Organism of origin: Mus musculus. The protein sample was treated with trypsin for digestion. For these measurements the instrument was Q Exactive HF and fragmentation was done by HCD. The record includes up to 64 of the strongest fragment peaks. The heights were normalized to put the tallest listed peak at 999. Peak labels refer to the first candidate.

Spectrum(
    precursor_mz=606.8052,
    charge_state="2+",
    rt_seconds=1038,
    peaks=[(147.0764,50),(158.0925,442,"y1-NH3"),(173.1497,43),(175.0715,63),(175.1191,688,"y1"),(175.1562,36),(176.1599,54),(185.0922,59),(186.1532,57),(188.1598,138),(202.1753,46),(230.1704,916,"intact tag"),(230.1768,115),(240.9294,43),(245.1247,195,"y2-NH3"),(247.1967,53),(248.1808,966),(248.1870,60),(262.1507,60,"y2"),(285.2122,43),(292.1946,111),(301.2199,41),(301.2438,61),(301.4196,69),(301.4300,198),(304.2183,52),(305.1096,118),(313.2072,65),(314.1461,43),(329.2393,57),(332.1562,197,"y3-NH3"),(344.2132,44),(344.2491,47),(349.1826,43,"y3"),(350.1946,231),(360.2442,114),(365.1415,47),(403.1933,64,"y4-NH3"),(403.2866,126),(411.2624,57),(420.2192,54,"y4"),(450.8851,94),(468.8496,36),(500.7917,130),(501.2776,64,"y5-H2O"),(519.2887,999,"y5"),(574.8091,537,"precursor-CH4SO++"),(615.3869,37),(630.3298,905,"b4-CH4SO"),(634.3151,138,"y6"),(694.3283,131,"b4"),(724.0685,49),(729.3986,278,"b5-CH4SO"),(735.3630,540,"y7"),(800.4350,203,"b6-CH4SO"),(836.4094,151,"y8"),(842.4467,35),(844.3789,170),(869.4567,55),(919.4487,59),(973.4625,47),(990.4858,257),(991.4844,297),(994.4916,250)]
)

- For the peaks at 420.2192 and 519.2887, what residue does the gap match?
  Spacing 99.0695 -> valine (V), residue mass 99.0684.

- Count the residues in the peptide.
  9 residues in total.

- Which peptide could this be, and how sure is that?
  [TMT6plex]-M[Oxidation]TTDVASSR
Est. probability: 90%

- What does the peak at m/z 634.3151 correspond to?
  Peak at m/z 634.3151, assigned y6: the last 6 residues (DVASSR), charge 1+.

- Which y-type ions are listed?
  y1, y2, y3, y4, y5, y6, y7 and y8.